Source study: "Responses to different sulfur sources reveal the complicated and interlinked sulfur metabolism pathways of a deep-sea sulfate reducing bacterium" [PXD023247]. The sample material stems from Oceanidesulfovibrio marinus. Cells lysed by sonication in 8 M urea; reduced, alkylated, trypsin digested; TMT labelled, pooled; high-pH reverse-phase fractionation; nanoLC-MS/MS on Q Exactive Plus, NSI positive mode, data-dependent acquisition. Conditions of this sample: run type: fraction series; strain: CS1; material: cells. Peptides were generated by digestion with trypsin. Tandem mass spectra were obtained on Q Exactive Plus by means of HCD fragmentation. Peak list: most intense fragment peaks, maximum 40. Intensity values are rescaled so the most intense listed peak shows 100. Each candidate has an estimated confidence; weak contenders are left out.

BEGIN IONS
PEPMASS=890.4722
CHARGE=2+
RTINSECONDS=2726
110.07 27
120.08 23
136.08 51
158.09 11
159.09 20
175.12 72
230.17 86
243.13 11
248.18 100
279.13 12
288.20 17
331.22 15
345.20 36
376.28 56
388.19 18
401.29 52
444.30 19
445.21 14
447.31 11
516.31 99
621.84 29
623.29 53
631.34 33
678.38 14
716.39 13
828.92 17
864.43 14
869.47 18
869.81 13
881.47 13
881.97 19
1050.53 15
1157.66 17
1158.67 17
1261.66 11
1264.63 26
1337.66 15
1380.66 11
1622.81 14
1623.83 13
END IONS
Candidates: {"(tmt)-DYDIQSVVN(deam)DLLR": "99%"}
Elemental formula: C75[13C]4H127N18[15N]O27
Precursor error: +2.5 ppm
Intensity explained: 56%
Backbone bonds with an ion: 9 of 12
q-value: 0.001
Stretches of unproven order: Y2-D3, I4-Q5, S6-V7
Ion assignments:
* 136.08 = Y immonium
* 158.09 = y1-NH3
* 175.12 = y1
* 230.17 = intact tag
* 288.20 = y2
* 345.20 = b1
* 401.29 = y3
* 516.31 = y4
* 623.29 = b3
* 631.34 = y5
* 864.43 = b5
* 881.47 = prec-H2O^2
* 881.97 = prec-H2O^2 13C
* 1050.53 = b7
* 1157.66 = y10
* 1158.67 = y10 13C
* 1264.63 = b9